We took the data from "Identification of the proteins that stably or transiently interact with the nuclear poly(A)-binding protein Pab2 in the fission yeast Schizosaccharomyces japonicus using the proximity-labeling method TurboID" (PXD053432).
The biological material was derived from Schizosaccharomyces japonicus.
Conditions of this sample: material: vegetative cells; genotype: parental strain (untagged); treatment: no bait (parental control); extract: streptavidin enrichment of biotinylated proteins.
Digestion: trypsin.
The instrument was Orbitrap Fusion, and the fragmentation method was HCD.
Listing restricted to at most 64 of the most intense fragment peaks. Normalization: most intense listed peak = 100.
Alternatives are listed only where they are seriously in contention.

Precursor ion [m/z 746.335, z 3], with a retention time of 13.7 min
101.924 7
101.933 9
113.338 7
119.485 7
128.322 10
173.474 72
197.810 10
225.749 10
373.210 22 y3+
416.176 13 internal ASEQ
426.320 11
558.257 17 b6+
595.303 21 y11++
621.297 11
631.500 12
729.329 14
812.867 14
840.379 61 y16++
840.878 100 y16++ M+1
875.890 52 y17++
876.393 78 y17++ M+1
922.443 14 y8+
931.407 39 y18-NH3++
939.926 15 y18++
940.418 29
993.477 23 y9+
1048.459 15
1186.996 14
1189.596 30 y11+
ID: AASEQAGEGSC(+57.02)PVATSSHHPEK
Probability correct: 90%
Chemical formula: C90H141N29O36S; Calculated mass: 2235.9815 Da; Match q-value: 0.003; Source protein: Reticulon-like protein (rtn1, B6JZ25); Protein positions: 79-100; Taxon: Schizosaccharomyces japonicus; Neutral mass: 2235.983 Da